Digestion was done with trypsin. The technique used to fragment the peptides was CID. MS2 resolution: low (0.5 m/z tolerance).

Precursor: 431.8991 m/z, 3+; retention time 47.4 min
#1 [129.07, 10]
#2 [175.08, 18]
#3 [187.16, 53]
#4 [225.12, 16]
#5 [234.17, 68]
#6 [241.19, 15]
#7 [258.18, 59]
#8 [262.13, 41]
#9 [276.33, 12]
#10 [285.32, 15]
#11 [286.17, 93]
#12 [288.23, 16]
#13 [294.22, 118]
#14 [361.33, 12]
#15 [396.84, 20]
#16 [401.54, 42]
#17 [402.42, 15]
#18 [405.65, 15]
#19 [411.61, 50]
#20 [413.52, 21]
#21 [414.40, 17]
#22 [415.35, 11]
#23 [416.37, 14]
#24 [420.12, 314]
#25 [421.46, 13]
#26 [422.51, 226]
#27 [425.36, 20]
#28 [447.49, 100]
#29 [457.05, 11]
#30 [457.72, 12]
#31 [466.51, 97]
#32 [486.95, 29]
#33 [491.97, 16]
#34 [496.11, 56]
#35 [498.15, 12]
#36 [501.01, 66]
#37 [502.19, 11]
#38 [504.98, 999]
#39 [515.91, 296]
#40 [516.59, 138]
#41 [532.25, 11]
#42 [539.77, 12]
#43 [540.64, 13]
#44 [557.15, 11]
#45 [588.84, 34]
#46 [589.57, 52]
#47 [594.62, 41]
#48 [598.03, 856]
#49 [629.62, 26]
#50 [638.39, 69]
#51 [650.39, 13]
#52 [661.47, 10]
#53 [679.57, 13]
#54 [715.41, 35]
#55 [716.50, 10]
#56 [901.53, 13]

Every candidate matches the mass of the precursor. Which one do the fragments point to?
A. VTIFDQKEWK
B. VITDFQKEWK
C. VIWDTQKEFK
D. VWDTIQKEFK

It is D, VWDTIQKEFK. The number of matched b and y ions is 2 for A, 2 for B, 5 for C and 11 for D.

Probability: 0.99
Labelled peaks:
a2 258.18
b2 286.17
y2 294.22
y6^2 396.84
y7^2 447.49
b8^2 501.01
y8^2 504.98
y9-H2O^2 588.84
y9^2 598.03